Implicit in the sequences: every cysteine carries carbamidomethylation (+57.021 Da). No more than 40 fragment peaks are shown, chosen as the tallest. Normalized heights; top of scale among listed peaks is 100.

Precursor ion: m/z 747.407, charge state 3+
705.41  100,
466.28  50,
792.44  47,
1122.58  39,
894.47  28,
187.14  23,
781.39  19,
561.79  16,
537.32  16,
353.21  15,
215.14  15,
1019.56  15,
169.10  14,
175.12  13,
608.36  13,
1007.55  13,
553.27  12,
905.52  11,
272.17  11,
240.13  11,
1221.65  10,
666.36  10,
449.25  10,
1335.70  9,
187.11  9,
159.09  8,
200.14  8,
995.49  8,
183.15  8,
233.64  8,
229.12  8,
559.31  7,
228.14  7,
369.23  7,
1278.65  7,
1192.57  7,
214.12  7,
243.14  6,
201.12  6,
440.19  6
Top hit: SQSHLLDLLDVNLSPAAPPPR
Chance of being right: 0.99
Modifications: none
Elemental formula: C99H162N28O31
Share of listed intensity explained: 84%
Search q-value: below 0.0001
Organism: Bombyx mori
Measured neutral mass: 2239.199 Da
Order not shown by the fragments: S1-H4
Matched peaks:
- int(PA), 169.10
- y1, 175.12
- int(NL-CO), 200.14
- int(LS), 201.12
- int(VN), 214.12
- int(NL), 228.14
- int(LD), 229.12
- y4++, 233.64
- int(PAA), 240.13
- y2, 272.17
- y7++, 353.21
- y3, 369.23
- b4, 440.19
- y4-NH3, 449.25
- y4, 466.28
- y5, 537.32
- b5, 553.27
- b10++, 561.79
- y6, 608.36
- b6, 666.36
- y7, 705.41
- b7, 781.39
- y8, 792.44
- b8, 894.47
- y9, 905.52
- b9, 1007.55
- y10, 1019.56
- b10, 1122.58
- b11, 1221.65
- b12, 1335.70

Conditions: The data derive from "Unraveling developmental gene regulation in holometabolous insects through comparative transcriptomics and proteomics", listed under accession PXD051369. The sample material stems from Bombyx mori. Experimental condition: material: whole animal; time: pupa, day 3 post-pupation; stage: pupa. Digestion was done with trypsin. Spectra were recorded on Orbitrap Exploris 480 using HCD fragmentation.